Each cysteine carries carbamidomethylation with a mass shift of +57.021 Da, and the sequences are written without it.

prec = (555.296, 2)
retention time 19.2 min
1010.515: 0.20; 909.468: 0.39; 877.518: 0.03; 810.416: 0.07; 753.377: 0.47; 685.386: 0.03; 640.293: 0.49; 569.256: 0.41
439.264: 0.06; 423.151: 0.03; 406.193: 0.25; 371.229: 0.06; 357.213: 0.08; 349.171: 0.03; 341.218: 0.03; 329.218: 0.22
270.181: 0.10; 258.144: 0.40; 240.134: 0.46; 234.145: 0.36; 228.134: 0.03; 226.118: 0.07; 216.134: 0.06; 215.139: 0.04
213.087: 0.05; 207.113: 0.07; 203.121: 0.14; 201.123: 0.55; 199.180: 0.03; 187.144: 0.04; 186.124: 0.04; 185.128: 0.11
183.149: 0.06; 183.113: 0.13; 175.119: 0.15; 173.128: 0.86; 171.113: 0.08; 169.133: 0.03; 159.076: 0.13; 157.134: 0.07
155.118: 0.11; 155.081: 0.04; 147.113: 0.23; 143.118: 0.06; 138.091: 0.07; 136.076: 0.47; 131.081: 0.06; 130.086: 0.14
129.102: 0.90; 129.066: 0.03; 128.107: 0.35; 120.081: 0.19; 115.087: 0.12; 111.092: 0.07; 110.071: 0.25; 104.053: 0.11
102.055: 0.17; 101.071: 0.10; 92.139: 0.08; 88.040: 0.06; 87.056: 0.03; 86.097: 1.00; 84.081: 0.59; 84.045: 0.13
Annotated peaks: y1 at 147.113, y2 at 234.145, y3 at 349.171, y4 at 406.193, y5 at 569.256, y6 at 640.293, y7 at 753.377, y9 at 909.468, y10 at 1010.515, b2 at 201.123, b3 at 258.144, b4 at 357.213, y1-18 at 129.102, y1-17 at 130.086, y2-18 at 216.134, b2-18 at 183.113, b3-18 at 240.134, a2 at 173.128, a4 at 329.218, TG-28 internal at 131.081, IA-28 internal at 157.134, TG internal at 159.076, IA internal at 185.128, GVI internal at 270.181, GVIA internal at 341.218, TGVI internal at 371.229, YGDS internal at 423.151, Imm-K-17 at 84.081, Imm-L/I at 86.097, Imm-D at 88.040, Imm-Y at 136.076
Peptide matches: {"VTGVIAYGDSK": "99%"}
Molecular formula: C49H80N12O17 | Calculated monoisotopic mass: 1108.5764 Da | Matched intensity: 76% | Neutral mass: 1108.577 Da

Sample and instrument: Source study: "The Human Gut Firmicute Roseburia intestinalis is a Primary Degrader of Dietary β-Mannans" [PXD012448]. The sample material stems from Roseburia intestinalis L1-82. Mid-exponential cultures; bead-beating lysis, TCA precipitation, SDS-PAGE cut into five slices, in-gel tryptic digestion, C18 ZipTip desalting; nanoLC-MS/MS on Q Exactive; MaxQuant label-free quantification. Experimental condition: strain: L1-82; genome: PRJNA30005; medium: YCFA with 0.5% glucose; time: mid-exponential phase. Proteolytic enzyme: trypsin. Run on Q Exactive, fragmented with HCD.